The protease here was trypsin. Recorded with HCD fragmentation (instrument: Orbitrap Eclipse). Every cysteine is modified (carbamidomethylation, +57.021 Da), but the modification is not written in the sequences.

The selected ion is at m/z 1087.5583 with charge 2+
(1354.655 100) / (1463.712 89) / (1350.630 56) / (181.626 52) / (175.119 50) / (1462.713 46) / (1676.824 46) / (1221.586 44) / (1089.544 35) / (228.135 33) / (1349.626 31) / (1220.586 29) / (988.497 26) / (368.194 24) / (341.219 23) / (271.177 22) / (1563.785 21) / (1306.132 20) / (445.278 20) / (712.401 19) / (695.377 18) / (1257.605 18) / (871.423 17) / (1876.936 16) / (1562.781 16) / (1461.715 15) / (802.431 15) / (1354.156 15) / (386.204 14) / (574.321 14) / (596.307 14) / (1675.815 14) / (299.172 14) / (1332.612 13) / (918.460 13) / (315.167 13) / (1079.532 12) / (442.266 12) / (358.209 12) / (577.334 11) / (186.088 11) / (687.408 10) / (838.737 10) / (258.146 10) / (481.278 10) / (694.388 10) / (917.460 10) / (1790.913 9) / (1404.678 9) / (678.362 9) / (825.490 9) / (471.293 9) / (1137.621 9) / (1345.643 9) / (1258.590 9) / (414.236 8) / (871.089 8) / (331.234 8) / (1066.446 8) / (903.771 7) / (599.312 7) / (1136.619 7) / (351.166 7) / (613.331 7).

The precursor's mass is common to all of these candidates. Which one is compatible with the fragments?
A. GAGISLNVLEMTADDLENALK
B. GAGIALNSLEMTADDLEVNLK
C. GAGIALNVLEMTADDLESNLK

Candidate A. b and y ions that find a matching peak: 18 for A, 2 for B and 2 for C.

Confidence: near certain
Fragment assignments:
186.088: b3
228.135: int. LN
258.146: int. GIS
271.177: a4
299.172: b4
315.167: int. SLN
331.234: y3
358.209: a5
368.194: b5-H2O
386.204: b5
414.236: int. SLNV
445.278: y4
481.278: b6-H2O
574.321: y5
596.307: b7-NH3
613.331: b7
687.408: y6
694.388: b8-H2O
695.377: b8-NH3
712.401: b8
802.431: y7
825.490: b9
917.460: y8
988.497: y9
1089.544: y10
1220.586: y11
1332.612: y12-NH3
1349.626: y12
1462.713: y13
1675.815: y15